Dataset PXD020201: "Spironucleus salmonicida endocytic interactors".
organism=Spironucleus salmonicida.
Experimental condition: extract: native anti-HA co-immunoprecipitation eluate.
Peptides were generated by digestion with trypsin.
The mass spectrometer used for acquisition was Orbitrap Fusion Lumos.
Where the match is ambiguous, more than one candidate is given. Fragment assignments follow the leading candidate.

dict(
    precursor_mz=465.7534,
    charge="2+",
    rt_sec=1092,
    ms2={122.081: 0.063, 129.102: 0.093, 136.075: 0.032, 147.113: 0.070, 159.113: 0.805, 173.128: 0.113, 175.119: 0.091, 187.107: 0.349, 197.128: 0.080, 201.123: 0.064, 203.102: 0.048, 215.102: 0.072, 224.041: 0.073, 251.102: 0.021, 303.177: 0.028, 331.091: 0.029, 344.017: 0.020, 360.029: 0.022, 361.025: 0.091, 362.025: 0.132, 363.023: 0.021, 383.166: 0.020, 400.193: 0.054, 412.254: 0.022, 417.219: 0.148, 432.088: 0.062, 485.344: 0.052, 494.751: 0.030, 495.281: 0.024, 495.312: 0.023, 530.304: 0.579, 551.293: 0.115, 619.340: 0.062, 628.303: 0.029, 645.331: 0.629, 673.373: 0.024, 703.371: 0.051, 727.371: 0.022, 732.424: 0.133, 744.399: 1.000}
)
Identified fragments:
744.399	y6
159.113	a2
645.331	y5
530.304	y4
187.107	b2
417.219	y3
175.119	y1
215.102	int. VD
400.193	y3-NH3
628.303	y5-NH3
303.177	y2
727.371	y6-NH3
Ranking: {"SVVDINQR": 0.99}
PTMs: none
Explained intensity: 71%
Cleavages seen: 6 of 7
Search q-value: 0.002
Taxon: Spironucleus salmonicida
Residues the ladder does not order: S1-V2